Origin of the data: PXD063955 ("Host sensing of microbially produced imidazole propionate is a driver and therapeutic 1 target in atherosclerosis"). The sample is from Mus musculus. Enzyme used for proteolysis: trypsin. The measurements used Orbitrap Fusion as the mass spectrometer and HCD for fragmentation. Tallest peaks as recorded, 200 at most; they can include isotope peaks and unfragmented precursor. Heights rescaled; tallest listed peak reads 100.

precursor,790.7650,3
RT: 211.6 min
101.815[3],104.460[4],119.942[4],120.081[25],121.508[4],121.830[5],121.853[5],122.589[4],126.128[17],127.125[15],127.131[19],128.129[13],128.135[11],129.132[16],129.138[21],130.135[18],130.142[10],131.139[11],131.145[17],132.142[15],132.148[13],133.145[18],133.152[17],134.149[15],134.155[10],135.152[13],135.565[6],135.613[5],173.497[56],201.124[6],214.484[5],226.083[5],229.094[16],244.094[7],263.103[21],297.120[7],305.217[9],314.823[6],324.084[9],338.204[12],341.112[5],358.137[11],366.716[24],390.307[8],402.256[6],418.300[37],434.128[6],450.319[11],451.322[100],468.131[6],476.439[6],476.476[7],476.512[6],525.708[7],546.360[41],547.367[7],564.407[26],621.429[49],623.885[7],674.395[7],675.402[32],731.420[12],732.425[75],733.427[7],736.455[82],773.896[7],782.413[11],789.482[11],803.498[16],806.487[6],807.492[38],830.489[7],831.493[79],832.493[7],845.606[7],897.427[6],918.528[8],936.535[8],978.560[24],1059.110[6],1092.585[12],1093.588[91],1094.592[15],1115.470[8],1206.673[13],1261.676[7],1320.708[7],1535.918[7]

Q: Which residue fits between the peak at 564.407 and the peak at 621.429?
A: The spacing comes out at 57.022. That corresponds to glycine (G), residue mass 57.021.

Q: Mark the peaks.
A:
m/z 451.32: y1 +K(tmtpro)
m/z 564.41: y2 +I
m/z 621.43: y3 +G
m/z 736.46: y4 +N(deam)
m/z 807.49: y5 +A
m/z 936.54: y6 +E
m/z 418.30: b1 +(tmtpro)-I
m/z 546.36: b2 +Q
m/z 675.40: b3 +E
m/z 732.43: b4 +G
m/z 831.49: b5 +V
m/z 978.56: b6 +F
m/z 1093.59: b7 +D
m/z 1206.67: b8 +I
m/z 1320.71: b9 +N
m/z 918.53: y6-18
m/z 390.31: a1
m/z 803.50: a5
m/z 226.08: NE-18 internal
m/z 229.09: NN internal
m/z 244.09: NE internal
m/z 263.10: FD internal
m/z 358.14: NNE internal
m/z 120.08: imm(F)
m/z 305.22: cleaved tag
m/z 126.13: tag reporter
m/z 127.13: tag reporter
m/z 127.13: tag reporter
m/z 128.13: tag reporter
m/z 128.14: tag reporter
m/z 129.13: tag reporter
m/z 129.14: tag reporter
m/z 130.14: tag reporter
m/z 130.14: tag reporter
m/z 131.14: tag reporter
m/z 131.15: tag reporter
m/z 132.14: tag reporter
m/z 132.15: tag reporter
m/z 133.15: tag reporter
m/z 133.15: tag reporter
m/z 134.15: tag reporter
m/z 134.16: tag reporter
m/z 135.15: tag reporter
m/z 547.37: b2 iso1
m/z 733.43: b4 iso1
m/z 832.49: b5 iso1
m/z 1094.59: b7 iso1

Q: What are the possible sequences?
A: (tmtpro)-IQEGVFDINNEAN(deam)GIK(tmtpro), probability 99%

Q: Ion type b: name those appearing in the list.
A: b1, b2, b3, b4, b5, b6, b7, b8 and b9.

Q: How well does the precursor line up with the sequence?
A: Error in ppm: +0.3 (calculated m/z 790.7647).